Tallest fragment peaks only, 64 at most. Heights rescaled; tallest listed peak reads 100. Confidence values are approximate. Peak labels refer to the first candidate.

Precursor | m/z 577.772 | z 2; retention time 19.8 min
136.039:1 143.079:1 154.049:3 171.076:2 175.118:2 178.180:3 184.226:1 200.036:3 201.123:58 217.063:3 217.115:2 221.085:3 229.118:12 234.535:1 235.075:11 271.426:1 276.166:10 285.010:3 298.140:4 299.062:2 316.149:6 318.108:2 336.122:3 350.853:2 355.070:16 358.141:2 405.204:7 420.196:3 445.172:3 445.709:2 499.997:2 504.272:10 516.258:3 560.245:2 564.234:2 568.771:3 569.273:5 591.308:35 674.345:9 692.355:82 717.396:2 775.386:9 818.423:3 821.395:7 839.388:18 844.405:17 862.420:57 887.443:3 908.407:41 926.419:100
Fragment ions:
| m/z | ion |
|---|---|
| 175.118 | y1 |
| 276.166 | y2 |
| 405.204 | y3 |
| 504.272 | y4 |
| 591.308 | y5 |
| 692.355 | y6 |
| 839.388 | y7 |
| 420.196 | y7++ |
| 926.419 | y8 |
| 229.118 | b2 |
| 316.149 | b3 |
| 564.234 | b5 |
| 674.345 | y6-H2O |
| 775.386 | y7-CH4SO |
| 862.420 | y8-CH4SO |
| 908.407 | y8-H2O |
| 298.140 | b3-H2O |
| 445.172 | b4-H2O |
| 201.123 | a2 |
| 568.771 | parent-H2O++ |
| 217.063 | int SM[Oxidation]-H2O |
| 235.075 | int SM[Oxidation] |
| 318.108 | int SM[Oxidation]T-H2O |
| 336.122 | int SM[Oxidation]T |
Best candidate: DISM[Oxidation]TSVETR (secure, 99%)
Elemental formula: C45H79N13O20S; Share of listed intensity explained: 84%; Bonds covered: 8 of 9; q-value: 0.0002; Protein match: Regulatory protein zeste (prod, Q7JNE1); Measured neutral mass: 1153.529 Da; Residues whose order the peaks leave open: D1-I2

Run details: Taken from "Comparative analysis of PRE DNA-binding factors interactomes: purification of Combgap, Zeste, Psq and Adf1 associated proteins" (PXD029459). Origin (species): Drosophila melanogaster. S2 nuclear extract immunoprecipitated with antibody-coupled protein A Sepharose, SDS elution, TCA precipitation, SDC reduction/alkylation, trypsin digestion, SDB-RPS StageTip cleanup; nanoLC C18 reverse phase, Orbitrap Fusion Lumos, DDA with HCD. Sample details: strain: S2 cells; material: nuclear extract; extract: immunoprecipitation eluate. Protein cleavage by trypsin. Spectra from Orbitrap Fusion Lumos.